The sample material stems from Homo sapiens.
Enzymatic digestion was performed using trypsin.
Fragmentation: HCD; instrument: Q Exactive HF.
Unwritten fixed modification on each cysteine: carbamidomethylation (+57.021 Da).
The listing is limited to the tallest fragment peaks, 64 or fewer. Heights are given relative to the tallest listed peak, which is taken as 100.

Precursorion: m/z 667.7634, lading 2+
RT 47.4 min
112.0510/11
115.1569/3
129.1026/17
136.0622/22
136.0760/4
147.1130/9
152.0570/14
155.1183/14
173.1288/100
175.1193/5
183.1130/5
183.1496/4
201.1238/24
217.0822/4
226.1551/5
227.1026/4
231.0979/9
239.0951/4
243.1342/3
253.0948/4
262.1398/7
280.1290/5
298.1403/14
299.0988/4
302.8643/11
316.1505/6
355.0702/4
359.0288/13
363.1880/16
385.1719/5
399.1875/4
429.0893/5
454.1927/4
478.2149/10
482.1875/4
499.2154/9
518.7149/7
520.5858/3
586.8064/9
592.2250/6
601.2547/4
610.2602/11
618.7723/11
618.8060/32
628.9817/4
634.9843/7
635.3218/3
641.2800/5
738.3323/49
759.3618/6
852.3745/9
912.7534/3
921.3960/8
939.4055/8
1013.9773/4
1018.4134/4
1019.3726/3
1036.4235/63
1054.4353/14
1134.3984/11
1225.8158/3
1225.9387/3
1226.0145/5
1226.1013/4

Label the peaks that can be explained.
y1+ +K at 147.1130; y2+ +D at 262.1398; y3+ +T at 363.1880; y4+ +D at 478.2149; y5+ +Y at 641.2800; y6+ +P at 738.3323; y7+ +N at 852.3745; y8+ +S[+79.9663] at 1019.3726; y9+ +D at 1134.3984; b2+ +SI at 201.1238; b3+ +D at 316.1505; y1-H2O+ at 129.1026; y8-H3PO4+ at 921.3960; y9-H3PO4+ at 1036.4235; y9-H3PO4++ at 518.7149; b2-H2O+ at 183.1130; b3-H2O+ at 298.1403; b4-H3PO4+ at 385.1719; b5-H3PO4+ at 499.2154; a2+ at 173.1288; p-H3PO4++ at 618.7723; DT internal at 217.0822; PYDTD internal at 592.2250; immonium Y at 136.0760

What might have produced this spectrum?
SIDS[+79.9663]NPYDTDK (prob. 99%)

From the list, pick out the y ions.
y1, y2, y3, y4, y5, y6, y7, y8 and y9.

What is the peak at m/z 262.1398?
The peak at m/z 262.1398 is assigned to y2+, which represents the last 2 residues (DK), charge 1+.

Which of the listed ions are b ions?
b2 and b3.

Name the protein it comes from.
Vesicle-fusing ATPase (NSF, P46459), residues 106 to 116.